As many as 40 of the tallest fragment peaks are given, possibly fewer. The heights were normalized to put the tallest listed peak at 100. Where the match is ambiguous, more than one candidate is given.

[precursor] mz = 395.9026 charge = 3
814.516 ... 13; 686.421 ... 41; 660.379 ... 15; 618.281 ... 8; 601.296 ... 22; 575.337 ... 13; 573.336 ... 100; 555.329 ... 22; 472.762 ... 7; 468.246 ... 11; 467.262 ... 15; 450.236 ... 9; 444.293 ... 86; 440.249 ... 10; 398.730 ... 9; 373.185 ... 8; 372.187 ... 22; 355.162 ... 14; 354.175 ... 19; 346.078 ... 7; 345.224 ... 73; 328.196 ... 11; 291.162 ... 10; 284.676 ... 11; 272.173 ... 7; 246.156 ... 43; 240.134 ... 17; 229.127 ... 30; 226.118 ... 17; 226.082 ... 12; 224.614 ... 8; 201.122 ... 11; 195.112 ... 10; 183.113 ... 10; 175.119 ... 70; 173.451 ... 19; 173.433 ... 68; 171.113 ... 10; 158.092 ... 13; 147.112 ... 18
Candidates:
1. KQDKIEVVAR	0.99
PTMs: none; Molecular formula: C51H92N16O16; Calculated monoisotopic mass: 1184.6877 Da; Mass error: -1.5 ppm; Protein match: Fic family protein (CD630_15420, Q18C64); Location: 327-336; Taxon: Clostridioides difficile; Precursor neutral mass: 1184.686 Da
Explained peaks:
m/z 158.09: y1-NH3
m/z 171.11: int. VA
m/z 175.12: y1
m/z 229.13: y2-NH3
m/z 240.13: b2-NH3
m/z 246.16: y2
m/z 328.20: y3-NH3
m/z 345.22: y3
m/z 354.18: b3-H2O
m/z 355.16: b3-NH3
m/z 372.19: b3
m/z 444.29: y4
m/z 555.33: y5-H2O
m/z 573.34: y5
m/z 686.42: y6
m/z 814.52: y7

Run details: Organism of origin: Clostridioides difficile 630. RNA-binding proteins of Clostridium difficile strain 630 were captured from cell lysate with biotinylated bait RNAs on streptavidin beads and identified by mass spectrometry. The sample: strain: 630; material: cell lysate; extract: RNA-bait pull-down eluate (streptavidin beads). Protease used: trypsin. Acquired on Orbitrap Fusion with HCD.